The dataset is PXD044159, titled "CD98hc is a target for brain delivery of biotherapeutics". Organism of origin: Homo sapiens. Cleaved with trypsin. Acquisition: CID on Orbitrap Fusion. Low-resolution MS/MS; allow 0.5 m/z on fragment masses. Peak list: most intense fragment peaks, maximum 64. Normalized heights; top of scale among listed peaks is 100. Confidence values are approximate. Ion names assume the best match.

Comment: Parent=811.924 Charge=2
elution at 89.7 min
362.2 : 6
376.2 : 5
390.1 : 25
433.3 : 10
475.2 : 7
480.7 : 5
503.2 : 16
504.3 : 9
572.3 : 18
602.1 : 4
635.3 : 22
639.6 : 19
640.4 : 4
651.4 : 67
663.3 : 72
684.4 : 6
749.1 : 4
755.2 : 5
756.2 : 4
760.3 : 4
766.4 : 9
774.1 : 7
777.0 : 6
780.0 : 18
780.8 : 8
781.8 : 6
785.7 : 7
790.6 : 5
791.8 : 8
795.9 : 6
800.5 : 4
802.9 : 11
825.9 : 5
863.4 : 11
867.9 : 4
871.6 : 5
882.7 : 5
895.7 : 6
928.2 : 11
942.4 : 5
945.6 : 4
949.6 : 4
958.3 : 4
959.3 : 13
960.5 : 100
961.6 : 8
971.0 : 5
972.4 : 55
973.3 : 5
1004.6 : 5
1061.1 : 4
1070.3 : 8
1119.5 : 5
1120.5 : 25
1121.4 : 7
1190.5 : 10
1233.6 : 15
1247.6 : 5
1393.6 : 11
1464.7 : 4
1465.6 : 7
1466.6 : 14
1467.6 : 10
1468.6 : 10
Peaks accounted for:
y1 +K(+229.16): 376.2
y2 +G: 433.3
y3 +A: 504.3
y4 +F: 651.4
y5 +D: 766.4
y6 +P: 863.4
y7 +P: 960.5
y7++: 480.7
y8 +C(+57.02): 1120.5
y9 +L: 1233.6
b1 +(+229.16)-C(+57.02): 390.1
b2 +L: 503.2
b3 +C(+57.02): 663.3
b4 +P: 760.3
b6 +PD: 972.4
b7 +F: 1119.5
b8 +A: 1190.5
b9 +G: 1247.6
y7-H2O: 942.4
a1: 362.2
a2: 475.2
a3: 635.3
p-H2O++: 802.9
y7 isotope: 961.6
b6 isotope: 973.3
y8 isotope: 1121.4
Candidates, best first:
1) (+229.16)-C(+57.02)LC(+57.02)PPDFAGK(+229.16)	near certain, 99%
Mods: a TMT 6/10/11-plex tag on the N-terminus, carbamidomethylation on C1, carbamidomethylation on C3 and a TMT 6/10/11-plex tag on K10
Theoretical neutral mass: 1621.8362 Da
Share of listed intensity explained: 65%
Cleavages seen: 9 of 9
Order not shown by the fragments: none